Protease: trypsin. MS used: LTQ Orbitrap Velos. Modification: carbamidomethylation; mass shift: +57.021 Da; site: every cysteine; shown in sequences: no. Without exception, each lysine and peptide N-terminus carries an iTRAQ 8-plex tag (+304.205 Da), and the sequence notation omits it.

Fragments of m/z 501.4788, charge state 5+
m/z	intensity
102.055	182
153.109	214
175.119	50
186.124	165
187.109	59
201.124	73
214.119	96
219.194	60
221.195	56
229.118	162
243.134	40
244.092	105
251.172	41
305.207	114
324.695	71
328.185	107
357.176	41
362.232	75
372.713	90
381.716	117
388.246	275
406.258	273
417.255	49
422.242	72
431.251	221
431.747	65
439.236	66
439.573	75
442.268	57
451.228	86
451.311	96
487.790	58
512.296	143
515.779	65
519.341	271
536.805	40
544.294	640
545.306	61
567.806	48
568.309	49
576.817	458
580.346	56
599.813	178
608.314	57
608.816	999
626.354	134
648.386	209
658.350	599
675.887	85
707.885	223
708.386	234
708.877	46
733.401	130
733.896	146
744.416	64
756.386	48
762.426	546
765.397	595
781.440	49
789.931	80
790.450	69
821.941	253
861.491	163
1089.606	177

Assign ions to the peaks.
102.055 -> Imm-E | 175.119 -> y1 | 186.124 -> int NV-CO | 201.124 -> int LD-CO | 214.119 -> int NV | 229.118 -> int LD | 243.134 -> int LE | 244.092 -> int EN | 328.185 -> int VLD | 357.176 -> int LEN | 406.258 -> b1 | 439.236 -> y8(3+) | 439.573 -> y8(3+) 13C | 442.268 -> y4(2+) | 451.228 -> y3 | 512.296 -> y6-CH4SO(2+) | 515.779 -> y5(2+) | 519.341 -> b2 | 544.294 -> y6(2+) | 576.817 -> y7-CH4SO(2+) | 599.813 -> y7-H2O(2+) | 608.816 -> y7(2+) | 626.354 -> y8-CH4SO(2+) | 648.386 -> b3 | 658.350 -> y8(2+) | 675.887 -> y9-CH4SO(2+) | 707.885 -> y9(2+) | 708.386 -> y9(2+) 13C | 733.401 -> y10-CH4SO(2+) | 733.896 -> y10-CH4SO(2+) 13C | 744.416 -> b4-H2O | 756.386 -> y10-H2O(2+) | 762.426 -> b4 | 765.397 -> y10(2+) | 821.941 -> y11(2+) | 861.491 -> b5 | 1089.606 -> b7

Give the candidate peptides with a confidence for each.
TLENVLDVVEGM[+15.9949]KFER - 99%

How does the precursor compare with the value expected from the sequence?
Computed m/z 501.4795, giving -1.5 ppm error.

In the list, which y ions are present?
y1, y3, y4, y5, y6, y7, y8, y9, y10 and y11.